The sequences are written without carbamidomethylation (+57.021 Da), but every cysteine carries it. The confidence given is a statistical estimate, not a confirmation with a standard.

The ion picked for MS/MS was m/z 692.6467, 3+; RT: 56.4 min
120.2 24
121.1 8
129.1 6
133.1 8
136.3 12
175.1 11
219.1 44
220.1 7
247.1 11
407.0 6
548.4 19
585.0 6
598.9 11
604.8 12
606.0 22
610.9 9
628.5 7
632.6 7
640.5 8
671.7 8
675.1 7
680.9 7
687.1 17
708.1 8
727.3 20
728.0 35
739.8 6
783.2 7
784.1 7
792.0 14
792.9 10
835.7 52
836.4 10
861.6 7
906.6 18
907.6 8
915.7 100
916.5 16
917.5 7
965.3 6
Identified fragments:
y1	175.1
y9^2	606.0
y12^2	727.3
y13^2	792.0
y14^2	835.7
y15^2	915.7
y15^3	610.9
y16^2	965.3
b2	247.1
b3	407.0
y6-NH3	836.4
y15-H2O^2	906.6
a2	219.1
b10^2 or y8^2	548.4
immonium F	120.2
First choice: FVCSEGADDNQFFLRDR
P(correct): 0.99
Chemical formula: C89H130N26O30S; Precursor error: +0.8 ppm; Backbone bonds with an ion: 7 of 16; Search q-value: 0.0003

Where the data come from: Sample source (organism): Methylorubrum extorquens PA1. Recorded for this sample: strain: PA1; material: bacterial cells. The proteins underwent trypsin digestion. Precursors were fragmented using HCD; instrument: Orbitrap Fusion. Fragment tolerance: 0.5 m/z.